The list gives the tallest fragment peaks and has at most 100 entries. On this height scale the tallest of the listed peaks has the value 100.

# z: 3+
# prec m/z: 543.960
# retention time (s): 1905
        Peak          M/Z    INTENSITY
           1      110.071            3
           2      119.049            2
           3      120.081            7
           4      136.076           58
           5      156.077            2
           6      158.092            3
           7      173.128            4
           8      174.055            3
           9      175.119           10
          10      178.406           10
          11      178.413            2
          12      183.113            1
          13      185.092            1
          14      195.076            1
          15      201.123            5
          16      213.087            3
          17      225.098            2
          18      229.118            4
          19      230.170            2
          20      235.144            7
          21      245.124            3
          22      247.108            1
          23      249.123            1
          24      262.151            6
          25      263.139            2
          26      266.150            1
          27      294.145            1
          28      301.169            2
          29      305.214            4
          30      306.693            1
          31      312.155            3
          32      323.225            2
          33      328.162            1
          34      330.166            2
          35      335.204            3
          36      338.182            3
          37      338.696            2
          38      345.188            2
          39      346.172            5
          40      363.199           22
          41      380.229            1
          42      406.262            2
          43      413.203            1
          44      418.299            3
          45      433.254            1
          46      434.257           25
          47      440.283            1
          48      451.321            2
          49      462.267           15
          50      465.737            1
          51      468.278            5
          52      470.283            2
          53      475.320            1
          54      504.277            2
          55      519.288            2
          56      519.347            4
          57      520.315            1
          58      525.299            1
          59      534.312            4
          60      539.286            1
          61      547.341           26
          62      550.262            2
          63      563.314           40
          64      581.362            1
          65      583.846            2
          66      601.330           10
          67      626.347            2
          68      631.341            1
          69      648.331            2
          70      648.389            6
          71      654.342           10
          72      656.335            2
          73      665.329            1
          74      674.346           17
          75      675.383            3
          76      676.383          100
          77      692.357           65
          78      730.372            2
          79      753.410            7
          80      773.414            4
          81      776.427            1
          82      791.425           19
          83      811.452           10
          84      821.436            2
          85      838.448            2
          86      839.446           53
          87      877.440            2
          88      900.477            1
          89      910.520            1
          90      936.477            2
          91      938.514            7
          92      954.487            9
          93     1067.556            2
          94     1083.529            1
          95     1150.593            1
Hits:
* [TMTpro]-EIEYVETVTSR - 99%
PTMs: a TMTpro tag on the N-terminus
Formula: C65[13C]7H117N15[15N]2O25
Intensity explained: 80%
Cleavages seen: 10 of 10
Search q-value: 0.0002
Protein: BAR/IMD domain-containing adapter protein 2-like 1 (BAIAP2L1, Q9UHR4)
Protein's organism: Homo sapiens
Order not fixed by the main ion series: none
Assignments:
- 175.119: y1
- 262.151: y2
- 363.199: y3
- 462.267: y4
- 563.314: y5
- 692.357: y6
- 791.425: y7
- 954.487: y8
- 1083.529: y9
- 434.257: b1
- 547.341: b2
- 676.383: b3
- 839.446: b4
- 938.514: b5
- 1067.556: b6
- 158.092: y1-NH3
- 245.124: y2-NH3
- 345.188: y3-H2O
- 346.172: y3-NH3
- 674.346: y6-H2O
- 773.414: y7-H2O
- 936.477: y8-H2O
- 821.436: b4-H2O
- 1150.593: b7-H2O
- 406.262: a1
- 519.347: a2
- 648.389: a3
- 811.452: a4
- 910.520: a5
- 173.128: TV-CO internal
- 183.113: TV-H2O internal
- 201.123: TV internal
- 229.118: VE internal
- 235.144: YV-CO internal
- 263.139: YV internal
- 312.155: VET-H2O internal
- 330.166: VET internal
- 136.076: imm Y
- 305.214: whole tag

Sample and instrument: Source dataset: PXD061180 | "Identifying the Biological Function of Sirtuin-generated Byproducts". The sample material stems from Homo sapiens. Sample details: strain: HCT116; material: cell lysate; extract: soluble fraction after 48-58 °C heat gradient; multiplexed treatments: water control, O-acetyl-ADP-ribose, ADP-ribose, nicotinamide, NAD, AMP (1 mM each). The enzyme used for digestion was trypsin. Note that the data were acquired on Orbitrap Fusion Lumos with HCD fragmentation.